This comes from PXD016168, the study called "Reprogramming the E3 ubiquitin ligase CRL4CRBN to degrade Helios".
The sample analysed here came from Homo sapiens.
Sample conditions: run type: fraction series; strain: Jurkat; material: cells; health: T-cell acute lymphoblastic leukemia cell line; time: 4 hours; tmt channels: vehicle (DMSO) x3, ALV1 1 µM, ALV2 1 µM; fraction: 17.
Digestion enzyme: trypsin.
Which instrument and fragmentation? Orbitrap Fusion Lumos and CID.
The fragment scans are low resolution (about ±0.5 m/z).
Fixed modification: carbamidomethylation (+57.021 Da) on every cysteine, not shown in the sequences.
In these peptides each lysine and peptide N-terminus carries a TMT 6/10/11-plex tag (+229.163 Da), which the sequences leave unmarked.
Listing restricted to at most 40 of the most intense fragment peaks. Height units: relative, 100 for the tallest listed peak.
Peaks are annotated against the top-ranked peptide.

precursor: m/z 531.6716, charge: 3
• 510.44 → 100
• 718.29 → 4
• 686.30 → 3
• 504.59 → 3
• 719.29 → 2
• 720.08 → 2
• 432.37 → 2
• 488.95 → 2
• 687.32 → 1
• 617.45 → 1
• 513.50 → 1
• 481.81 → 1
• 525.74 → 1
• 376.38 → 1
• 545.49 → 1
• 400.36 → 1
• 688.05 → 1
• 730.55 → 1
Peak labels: none made
Candidate: KM[Oxidation]ELLQK
Estimated confidence: probable
Alternatives: -
Formula: C63[13C]12H132N13[15N]3O18S; Calculated mass: 1591.9940 Da; Bond coverage: 0 of 6; Protein: Pre-mRNA-splicing factor ISY1 homolog (ISY1, Q9ULR0); Residues: 260-266; Taxon: Homo sapiens; Measured neutral mass: 1591.993 Da; Order taken from the database: K1-K7